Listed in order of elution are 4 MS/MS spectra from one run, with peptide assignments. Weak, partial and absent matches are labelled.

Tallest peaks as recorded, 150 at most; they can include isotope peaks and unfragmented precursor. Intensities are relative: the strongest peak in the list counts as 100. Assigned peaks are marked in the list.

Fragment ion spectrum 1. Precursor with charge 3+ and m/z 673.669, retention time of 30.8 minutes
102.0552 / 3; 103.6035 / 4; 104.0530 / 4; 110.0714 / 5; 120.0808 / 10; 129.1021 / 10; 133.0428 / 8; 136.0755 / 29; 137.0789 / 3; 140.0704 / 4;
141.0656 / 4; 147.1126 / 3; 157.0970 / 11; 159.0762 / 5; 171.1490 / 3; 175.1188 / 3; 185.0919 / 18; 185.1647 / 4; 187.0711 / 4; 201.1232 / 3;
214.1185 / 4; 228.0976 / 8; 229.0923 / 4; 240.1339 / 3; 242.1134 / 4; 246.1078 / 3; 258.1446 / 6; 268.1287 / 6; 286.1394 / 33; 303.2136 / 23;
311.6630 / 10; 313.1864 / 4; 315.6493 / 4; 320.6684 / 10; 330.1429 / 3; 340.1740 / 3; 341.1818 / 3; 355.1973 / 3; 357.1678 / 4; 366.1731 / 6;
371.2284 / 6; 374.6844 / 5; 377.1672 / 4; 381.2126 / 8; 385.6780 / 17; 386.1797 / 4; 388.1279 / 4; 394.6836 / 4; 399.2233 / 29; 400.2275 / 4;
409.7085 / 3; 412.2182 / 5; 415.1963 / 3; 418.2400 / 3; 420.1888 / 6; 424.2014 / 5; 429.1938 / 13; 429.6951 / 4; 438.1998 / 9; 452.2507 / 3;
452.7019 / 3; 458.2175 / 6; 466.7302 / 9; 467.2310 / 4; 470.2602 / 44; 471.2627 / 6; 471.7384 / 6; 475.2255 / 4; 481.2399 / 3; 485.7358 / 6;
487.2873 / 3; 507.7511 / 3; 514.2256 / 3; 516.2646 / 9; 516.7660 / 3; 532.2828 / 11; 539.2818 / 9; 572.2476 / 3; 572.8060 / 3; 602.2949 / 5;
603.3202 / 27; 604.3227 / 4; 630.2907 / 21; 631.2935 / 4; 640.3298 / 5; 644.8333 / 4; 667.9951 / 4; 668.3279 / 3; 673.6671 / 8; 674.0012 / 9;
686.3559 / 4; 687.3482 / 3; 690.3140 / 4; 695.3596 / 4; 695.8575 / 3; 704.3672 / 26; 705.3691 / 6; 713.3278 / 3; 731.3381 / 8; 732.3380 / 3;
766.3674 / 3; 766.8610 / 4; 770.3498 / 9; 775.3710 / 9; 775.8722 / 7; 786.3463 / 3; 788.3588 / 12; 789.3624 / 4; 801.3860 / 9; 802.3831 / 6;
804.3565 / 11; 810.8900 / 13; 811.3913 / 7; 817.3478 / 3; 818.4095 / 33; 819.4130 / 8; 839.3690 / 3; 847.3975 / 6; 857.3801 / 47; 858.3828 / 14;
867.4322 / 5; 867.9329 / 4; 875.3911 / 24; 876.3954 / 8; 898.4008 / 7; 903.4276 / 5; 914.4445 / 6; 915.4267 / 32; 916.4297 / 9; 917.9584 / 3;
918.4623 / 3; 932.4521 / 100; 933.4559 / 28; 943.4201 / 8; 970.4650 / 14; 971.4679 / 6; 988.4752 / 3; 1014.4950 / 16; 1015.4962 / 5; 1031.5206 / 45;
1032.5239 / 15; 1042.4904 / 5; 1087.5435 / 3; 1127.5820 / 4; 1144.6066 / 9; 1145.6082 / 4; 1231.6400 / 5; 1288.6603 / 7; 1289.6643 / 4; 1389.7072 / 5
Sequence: no peptide assigned

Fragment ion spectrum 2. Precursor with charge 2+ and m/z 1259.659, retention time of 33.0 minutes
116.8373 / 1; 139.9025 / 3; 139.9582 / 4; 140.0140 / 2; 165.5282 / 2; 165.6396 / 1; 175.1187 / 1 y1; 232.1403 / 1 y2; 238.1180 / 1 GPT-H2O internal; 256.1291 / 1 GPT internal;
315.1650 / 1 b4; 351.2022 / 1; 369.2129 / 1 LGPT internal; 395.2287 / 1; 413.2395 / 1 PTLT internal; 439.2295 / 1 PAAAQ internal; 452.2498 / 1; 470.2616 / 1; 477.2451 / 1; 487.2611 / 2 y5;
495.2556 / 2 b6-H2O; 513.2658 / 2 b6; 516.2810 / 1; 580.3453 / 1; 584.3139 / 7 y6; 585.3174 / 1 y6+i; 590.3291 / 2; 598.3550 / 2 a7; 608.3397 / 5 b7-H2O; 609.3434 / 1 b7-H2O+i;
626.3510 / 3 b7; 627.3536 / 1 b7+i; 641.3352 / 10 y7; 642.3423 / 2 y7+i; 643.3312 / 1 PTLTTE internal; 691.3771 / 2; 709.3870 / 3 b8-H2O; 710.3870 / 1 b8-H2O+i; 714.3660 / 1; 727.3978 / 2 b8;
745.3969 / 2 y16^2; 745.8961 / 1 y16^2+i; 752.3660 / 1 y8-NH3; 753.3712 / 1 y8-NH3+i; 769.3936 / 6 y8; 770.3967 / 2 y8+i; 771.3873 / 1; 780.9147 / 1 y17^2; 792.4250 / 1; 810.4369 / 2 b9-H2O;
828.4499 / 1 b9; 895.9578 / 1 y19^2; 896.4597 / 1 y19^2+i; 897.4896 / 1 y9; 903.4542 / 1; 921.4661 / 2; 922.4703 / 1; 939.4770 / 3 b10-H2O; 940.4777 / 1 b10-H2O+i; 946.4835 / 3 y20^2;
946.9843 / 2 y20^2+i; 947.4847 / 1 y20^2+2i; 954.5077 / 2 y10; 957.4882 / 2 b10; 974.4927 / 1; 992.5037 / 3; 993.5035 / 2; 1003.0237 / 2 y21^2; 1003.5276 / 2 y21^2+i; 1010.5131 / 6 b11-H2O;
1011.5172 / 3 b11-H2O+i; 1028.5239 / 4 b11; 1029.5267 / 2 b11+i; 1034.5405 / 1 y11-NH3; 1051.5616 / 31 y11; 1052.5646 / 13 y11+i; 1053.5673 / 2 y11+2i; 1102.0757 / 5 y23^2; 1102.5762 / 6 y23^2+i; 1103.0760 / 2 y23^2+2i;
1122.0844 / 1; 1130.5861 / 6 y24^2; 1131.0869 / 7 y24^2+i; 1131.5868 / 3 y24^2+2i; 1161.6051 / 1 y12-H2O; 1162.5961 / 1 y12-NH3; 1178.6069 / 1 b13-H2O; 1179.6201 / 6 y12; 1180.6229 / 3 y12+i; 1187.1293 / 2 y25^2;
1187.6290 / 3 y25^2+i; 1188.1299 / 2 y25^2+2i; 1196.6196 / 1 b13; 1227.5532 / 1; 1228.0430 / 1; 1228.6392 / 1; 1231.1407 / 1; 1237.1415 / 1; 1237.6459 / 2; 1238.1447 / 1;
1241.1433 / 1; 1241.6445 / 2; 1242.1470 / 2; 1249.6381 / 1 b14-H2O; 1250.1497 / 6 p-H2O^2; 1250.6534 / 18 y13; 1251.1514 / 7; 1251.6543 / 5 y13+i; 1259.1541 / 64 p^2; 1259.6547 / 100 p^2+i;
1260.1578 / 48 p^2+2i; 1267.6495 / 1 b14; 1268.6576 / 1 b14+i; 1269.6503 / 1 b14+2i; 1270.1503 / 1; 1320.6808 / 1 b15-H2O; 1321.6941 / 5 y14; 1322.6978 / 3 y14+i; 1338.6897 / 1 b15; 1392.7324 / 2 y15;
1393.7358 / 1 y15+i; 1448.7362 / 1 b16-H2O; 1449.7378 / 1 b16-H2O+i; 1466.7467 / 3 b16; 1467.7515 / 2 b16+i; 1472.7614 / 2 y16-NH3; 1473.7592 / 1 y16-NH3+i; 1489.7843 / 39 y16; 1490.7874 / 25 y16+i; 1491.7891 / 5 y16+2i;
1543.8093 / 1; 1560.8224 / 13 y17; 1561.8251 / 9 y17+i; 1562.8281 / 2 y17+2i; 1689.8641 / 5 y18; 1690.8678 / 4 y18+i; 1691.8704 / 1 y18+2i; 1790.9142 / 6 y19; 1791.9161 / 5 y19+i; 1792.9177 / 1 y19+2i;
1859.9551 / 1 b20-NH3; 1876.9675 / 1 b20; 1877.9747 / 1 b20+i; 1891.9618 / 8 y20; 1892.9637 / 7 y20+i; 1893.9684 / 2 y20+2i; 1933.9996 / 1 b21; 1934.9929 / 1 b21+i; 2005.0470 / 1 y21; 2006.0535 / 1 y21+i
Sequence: GSLGPTLTTEAPAAAQPGKQGPPGTGR via the M+1 peak
Probability correct: 99%

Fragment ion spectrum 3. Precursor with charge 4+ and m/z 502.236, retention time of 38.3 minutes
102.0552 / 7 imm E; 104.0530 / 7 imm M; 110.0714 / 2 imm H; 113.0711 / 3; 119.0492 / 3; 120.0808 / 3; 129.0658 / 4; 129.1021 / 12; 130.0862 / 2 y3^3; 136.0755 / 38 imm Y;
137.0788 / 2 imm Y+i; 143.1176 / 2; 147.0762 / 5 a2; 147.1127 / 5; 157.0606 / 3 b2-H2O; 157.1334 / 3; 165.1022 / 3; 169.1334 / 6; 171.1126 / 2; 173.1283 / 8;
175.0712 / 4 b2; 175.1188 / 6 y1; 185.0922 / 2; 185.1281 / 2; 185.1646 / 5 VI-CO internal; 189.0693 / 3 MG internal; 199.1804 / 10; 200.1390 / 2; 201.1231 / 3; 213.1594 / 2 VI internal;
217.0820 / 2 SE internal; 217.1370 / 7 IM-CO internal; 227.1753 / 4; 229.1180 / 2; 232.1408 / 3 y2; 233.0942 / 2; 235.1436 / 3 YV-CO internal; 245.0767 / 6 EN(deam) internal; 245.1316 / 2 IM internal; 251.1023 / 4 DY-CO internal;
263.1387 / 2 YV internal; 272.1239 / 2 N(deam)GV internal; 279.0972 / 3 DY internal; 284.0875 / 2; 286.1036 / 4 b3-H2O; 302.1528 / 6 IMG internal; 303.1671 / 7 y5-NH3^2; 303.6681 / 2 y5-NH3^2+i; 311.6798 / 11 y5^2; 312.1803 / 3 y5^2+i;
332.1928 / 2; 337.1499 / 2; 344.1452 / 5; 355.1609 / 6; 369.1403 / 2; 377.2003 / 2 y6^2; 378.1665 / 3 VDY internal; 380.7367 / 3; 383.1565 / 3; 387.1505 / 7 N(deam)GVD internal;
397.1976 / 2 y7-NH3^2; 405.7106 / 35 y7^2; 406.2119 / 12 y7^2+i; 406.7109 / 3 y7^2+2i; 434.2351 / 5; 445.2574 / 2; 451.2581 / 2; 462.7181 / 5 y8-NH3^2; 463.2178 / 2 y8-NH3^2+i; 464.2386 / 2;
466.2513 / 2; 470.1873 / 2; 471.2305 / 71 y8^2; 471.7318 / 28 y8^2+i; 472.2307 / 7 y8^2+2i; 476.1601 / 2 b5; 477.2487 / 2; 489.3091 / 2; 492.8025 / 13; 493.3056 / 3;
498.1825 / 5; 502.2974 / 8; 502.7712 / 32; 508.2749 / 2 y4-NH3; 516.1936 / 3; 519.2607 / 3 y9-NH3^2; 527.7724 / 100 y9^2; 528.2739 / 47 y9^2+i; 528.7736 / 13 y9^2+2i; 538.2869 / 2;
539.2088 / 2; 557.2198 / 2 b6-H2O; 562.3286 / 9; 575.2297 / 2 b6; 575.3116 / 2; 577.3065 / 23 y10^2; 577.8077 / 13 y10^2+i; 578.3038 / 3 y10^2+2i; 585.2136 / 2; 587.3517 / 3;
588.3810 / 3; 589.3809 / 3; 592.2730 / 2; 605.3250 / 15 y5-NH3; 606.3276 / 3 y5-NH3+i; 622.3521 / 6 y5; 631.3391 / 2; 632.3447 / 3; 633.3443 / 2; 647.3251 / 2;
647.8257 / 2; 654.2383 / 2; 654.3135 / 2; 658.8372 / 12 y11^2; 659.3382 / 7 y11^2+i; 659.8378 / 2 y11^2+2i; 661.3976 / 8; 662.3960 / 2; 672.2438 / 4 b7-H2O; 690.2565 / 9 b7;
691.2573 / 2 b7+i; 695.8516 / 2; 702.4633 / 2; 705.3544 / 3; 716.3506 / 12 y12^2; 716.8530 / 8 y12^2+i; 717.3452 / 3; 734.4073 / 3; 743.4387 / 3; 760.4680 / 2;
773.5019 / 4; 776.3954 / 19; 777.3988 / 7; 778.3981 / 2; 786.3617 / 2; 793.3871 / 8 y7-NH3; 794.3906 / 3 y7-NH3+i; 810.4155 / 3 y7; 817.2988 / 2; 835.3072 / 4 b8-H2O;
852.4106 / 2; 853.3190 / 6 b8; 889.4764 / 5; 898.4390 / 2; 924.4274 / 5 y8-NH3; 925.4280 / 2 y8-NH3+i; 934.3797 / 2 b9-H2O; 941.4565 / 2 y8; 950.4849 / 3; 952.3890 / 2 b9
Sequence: SSEN(deam)GVDYVIMGMPHRGR
Probability correct: 95%

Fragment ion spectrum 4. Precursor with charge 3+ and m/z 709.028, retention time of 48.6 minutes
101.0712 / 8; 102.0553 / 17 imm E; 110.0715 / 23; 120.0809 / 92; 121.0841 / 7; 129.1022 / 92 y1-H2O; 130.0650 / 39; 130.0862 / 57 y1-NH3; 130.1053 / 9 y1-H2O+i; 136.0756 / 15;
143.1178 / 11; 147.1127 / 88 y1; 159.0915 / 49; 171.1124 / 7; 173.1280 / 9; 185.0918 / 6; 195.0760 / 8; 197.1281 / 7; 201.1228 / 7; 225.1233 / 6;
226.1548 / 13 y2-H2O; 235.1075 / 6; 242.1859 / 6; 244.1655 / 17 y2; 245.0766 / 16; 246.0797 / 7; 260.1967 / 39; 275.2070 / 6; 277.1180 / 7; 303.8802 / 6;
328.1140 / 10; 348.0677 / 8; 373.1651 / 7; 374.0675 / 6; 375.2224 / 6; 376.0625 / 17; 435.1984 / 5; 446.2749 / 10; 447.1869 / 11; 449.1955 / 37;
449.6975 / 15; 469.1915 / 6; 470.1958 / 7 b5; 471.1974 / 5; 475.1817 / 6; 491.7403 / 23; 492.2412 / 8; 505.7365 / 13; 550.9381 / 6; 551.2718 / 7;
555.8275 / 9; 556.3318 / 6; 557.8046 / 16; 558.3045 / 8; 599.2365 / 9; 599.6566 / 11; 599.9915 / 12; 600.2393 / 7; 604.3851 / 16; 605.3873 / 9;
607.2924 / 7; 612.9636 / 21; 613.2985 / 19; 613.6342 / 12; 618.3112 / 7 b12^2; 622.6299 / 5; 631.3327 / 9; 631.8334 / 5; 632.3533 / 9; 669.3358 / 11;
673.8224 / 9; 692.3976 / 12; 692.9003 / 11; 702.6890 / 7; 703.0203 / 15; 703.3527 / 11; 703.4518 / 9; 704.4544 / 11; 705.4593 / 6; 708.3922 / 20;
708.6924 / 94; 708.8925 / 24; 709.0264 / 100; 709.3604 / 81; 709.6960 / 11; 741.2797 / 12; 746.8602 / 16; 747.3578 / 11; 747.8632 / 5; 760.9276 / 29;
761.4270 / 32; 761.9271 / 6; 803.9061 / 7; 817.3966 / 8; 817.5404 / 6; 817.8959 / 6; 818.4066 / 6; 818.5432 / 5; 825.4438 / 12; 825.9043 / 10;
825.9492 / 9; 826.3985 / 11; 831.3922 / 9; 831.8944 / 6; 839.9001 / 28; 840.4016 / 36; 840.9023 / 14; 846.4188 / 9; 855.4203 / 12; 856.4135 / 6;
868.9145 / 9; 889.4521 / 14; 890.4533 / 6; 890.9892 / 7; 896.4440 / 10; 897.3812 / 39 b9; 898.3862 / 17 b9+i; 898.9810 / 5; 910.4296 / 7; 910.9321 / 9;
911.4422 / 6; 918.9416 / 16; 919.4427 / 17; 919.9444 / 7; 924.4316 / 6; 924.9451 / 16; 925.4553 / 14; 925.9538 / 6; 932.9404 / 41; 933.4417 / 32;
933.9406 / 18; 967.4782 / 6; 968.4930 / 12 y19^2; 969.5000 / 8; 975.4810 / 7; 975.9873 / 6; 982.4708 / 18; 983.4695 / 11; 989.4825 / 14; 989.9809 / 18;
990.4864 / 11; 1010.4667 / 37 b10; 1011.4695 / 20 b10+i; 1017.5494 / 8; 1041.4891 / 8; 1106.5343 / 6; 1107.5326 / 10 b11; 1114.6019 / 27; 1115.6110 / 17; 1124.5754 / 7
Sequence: GEGPEVDVNLPKADVDVSGPK via the M+3 peak
Probability correct: 25%

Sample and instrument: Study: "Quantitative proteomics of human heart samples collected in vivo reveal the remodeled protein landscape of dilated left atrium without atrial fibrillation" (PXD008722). Source organism: Homo sapiens. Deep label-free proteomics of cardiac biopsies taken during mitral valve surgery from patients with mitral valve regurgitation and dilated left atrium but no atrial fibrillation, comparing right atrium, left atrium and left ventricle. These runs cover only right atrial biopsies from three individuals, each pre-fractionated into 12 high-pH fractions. Sample details: material: right atrium biopsy; clinical group: mitral valve regurgitation; fraction: 2. Protease used: trypsin. The measurements used Q Exactive as the mass spectrometer and HCD for fragmentation.